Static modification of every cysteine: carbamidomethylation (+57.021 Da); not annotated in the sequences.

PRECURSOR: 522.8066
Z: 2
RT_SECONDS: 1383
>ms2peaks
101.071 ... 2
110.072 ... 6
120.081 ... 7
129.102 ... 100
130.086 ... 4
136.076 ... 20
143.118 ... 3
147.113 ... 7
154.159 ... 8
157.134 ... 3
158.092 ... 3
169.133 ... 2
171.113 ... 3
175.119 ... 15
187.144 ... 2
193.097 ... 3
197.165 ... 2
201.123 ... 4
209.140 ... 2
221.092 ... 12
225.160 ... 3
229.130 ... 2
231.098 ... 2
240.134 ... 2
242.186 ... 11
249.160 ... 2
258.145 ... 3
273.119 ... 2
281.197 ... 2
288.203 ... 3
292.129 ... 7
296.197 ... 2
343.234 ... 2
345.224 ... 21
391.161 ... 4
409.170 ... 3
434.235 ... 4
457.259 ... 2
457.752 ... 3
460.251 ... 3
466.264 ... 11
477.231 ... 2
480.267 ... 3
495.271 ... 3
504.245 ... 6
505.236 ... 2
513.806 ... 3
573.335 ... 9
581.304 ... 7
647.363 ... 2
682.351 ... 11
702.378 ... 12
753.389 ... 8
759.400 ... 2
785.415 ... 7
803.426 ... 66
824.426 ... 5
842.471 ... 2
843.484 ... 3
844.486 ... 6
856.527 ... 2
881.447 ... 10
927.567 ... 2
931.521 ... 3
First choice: LKTELDGLR
Posterior probability: 99%
PTMs: none; Molecular formula: C45H81N13O15; Cleavages seen: 8 of 8; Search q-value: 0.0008; Order taken from the database: none
Fragment matches:
158.092  y1-NH3
175.119  y1
225.160  b2-NH3
242.186  b2
288.203  y2
343.234  b3
345.224  y3
457.259  y8-H2O++
457.752  y8-NH3++
460.251  y4
466.264  y8++
513.806  p-H2O++
573.335  y5
702.378  y6
785.415  y7-H2O
803.426  y7
931.521  y8
Looks chimeric with: YGAATFTSAR (2+, m/z 522.76): b2 221.092, b3 292.129, y4 434.235, y5 581.304, y6 682.351, y7 753.389, y8 824.426, y9 881.447

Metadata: Proteins were digested with trypsin. The data come from Q Exactive HF-X.